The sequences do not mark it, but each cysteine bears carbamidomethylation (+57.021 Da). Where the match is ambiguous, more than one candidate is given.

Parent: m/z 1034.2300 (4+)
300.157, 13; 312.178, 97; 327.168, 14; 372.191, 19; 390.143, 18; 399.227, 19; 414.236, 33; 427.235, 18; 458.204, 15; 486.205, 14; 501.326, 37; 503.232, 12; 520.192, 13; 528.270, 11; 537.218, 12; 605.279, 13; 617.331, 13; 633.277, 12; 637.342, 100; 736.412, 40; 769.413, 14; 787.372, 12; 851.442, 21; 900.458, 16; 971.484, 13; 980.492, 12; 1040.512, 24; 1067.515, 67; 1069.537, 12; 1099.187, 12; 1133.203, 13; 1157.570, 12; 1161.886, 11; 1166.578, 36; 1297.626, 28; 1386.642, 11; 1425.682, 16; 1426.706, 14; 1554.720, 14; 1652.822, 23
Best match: LSGNMFSTGSGNTYAYGVMDSGYRPNLSPEEAYDLGRR as its M+1 isotope
Confidence: possible
Measured neutral mass: 4132.891 Da (M+1 peak)
Peak labels: 501.326 y4, 327.168 y8 3+, 1040.512 y18 2+, 1099.187 y30 3+, 1161.886 y32 3+, 372.191 b4, 503.232 b5, 486.205 b5-NH3, 633.277 b6-NH3

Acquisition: The biological source of the sample is Homo sapiens. Proteins were proteolysed with trypsin. The technique used to fragment the peptides was HCD.